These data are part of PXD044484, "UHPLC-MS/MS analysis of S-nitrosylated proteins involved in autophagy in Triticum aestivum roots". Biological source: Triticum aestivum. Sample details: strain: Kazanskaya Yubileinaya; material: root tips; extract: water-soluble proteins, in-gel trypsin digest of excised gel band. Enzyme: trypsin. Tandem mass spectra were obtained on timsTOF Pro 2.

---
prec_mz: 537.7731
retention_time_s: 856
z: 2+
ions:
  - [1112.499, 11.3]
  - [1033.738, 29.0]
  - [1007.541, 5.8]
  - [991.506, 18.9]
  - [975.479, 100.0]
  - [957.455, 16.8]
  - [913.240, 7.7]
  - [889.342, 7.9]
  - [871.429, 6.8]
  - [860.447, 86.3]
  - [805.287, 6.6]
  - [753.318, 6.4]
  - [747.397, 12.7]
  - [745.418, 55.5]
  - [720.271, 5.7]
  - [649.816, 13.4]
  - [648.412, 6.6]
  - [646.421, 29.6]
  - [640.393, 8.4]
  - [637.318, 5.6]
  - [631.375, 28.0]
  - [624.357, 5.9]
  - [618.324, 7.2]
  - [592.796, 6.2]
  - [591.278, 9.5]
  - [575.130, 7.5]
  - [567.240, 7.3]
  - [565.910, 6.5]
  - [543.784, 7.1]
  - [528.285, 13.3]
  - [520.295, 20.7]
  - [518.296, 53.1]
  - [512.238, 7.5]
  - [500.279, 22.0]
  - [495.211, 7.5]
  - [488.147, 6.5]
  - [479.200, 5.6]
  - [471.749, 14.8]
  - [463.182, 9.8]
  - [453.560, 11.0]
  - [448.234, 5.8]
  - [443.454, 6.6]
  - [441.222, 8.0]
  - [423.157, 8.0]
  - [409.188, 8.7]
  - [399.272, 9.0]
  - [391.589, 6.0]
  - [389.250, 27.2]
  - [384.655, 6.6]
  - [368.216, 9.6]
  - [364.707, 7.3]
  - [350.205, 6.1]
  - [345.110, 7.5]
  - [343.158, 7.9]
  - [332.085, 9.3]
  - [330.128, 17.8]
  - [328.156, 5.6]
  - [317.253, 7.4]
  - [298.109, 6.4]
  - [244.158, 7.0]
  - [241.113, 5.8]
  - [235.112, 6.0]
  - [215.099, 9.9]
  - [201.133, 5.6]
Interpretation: VDDNIETIR
P(correct): 0.99
Alternatives: none found
Modifications: none
Error: -3.4 ppm
Intensity explained: 47%
Bonds covered: 6 of 8
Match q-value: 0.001
Fragment ions:
| m/z | ion |
|---|---|
| 215.099 | b2 |
| 330.128 | b3 |
| 343.158 | internal DNI |
| 389.250 | y3 |
| 500.279 | y4-H2O |
| 518.296 | y4 |
| 631.375 | y5 |
| 745.418 | y6 |
| 860.447 | y7 |
| 957.455 | y8-H2O |
| 975.479 | y8 |